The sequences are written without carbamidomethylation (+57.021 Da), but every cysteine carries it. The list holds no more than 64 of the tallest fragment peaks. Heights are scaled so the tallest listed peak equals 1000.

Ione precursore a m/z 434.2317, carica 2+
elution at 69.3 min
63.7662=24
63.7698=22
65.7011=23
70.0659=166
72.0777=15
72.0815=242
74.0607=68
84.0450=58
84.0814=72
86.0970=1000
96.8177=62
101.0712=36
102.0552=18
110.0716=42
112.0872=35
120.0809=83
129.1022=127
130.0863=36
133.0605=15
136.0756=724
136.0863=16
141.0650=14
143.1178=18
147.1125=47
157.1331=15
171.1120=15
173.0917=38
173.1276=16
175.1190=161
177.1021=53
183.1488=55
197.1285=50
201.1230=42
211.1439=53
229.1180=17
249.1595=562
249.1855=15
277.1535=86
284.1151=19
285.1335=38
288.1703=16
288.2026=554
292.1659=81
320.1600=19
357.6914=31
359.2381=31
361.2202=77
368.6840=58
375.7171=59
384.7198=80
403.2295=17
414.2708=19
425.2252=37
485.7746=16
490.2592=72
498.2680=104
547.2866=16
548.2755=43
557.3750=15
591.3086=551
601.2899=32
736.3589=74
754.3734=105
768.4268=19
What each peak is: 175.1190 (y1), 288.2026 (y2), 403.2295 (y3), 490.2592 (y4), 591.3086 (y5), 754.3734 (y6), 277.1535 (b2), 736.3589 (y6-H2O), 368.6840 (y6-H2O++), 249.1595 (a2), 425.2252 (precursor-H2O++), 201.1230 (internal DL-CO), 229.1180 (internal DL), 74.0607 (Imm-T), 86.0970 (Imm-L/I), 112.0872 (Imm-R-NH3), 136.0756 (Imm-Y)
Top hit: LYTSDLR (0.99)
PTMs: none | Calculated mass: 866.4498 Da | Precursor error: -1.1 ppm

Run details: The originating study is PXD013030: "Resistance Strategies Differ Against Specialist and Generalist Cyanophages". Recorded for this sample: organism: Synechococcus; treatment: cyanophage infection. Digestion: trypsin. Instrument used: Q Exactive. Fragmentation used: HCD.